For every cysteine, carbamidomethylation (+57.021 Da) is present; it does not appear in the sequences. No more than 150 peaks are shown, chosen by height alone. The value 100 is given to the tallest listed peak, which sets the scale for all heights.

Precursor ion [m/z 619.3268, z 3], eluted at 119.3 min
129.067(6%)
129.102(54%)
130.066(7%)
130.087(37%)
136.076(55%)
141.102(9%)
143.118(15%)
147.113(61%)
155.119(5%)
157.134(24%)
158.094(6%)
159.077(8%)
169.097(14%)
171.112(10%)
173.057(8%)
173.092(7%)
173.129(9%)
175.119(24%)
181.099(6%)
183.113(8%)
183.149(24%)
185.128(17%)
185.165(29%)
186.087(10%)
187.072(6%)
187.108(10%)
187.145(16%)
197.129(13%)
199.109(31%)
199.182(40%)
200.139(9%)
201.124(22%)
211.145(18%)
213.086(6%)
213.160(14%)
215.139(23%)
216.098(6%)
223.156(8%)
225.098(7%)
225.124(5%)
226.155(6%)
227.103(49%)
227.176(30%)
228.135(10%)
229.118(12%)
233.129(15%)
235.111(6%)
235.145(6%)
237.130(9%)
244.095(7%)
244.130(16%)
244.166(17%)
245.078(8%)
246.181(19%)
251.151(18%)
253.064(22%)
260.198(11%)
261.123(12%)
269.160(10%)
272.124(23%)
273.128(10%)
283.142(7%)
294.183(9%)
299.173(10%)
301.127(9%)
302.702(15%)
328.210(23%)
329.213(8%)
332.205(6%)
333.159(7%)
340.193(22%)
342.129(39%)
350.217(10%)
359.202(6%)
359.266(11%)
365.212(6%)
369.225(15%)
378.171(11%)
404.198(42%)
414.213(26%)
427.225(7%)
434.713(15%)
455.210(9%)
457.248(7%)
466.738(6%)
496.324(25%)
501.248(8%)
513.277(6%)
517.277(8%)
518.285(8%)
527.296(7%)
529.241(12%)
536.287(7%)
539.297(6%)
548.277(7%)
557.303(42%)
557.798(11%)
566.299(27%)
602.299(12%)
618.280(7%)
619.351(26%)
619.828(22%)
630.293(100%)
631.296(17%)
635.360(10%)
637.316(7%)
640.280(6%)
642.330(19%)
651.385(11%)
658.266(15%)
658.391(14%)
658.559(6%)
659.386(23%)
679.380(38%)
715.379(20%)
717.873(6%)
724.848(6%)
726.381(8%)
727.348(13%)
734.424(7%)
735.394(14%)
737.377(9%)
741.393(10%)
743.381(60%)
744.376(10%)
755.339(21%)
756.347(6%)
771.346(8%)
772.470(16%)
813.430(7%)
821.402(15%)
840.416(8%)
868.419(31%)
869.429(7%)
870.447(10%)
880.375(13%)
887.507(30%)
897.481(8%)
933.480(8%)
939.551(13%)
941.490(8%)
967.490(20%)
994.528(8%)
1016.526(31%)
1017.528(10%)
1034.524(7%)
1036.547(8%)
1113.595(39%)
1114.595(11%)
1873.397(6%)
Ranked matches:
- KGM[Oxidation]APELPEDLYHLVK: 99%
Formula: C84H134N20O25S; Calculated monoisotopic mass: 1854.9550 Da; Precursor error: +1.9 ppm; Bond coverage: 13 of 15; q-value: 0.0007; Species: Caenorhabditis elegans
Matched peaks: 147.113 y1, 246.181 y2, 359.266 y3, 496.324 y4, 659.386 y5, 772.470 y6, 887.507 y7, 1016.526 y8, 1113.595 y9, 557.303 y9^2+, 333.159 b3, 404.198 b4, 501.248 b5, 630.293 b6, 743.381 b7, 840.416 b8, 129.102 y1-H2O, 130.087 y1-NH3, 169.097 b2-NH3, 269.160 b3-CH4SO, 679.380 b7-CH4SO, 602.299 a6, 715.379 a7, 342.129 internal-PED, 350.217 internal-HLV, 414.213 internal-LYH, 455.210 internal-LPED, 527.296 internal-LYHL, 529.241 internal-DLYH, 618.280 internal-PEDLY, 755.339 internal-PEDLYH, 136.076 Y immonium, 631.296 b6 M+1, 756.347 internal-PEDLYH M+1, 1017.528 y8 M+1, 1114.595 y9 M+1

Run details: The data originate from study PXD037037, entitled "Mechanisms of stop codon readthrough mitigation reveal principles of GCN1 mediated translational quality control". The study covers Caenorhabditis elegans and Homo sapiens. Peptides were generated by digestion with trypsin. Measured on Q Exactive HF (HCD).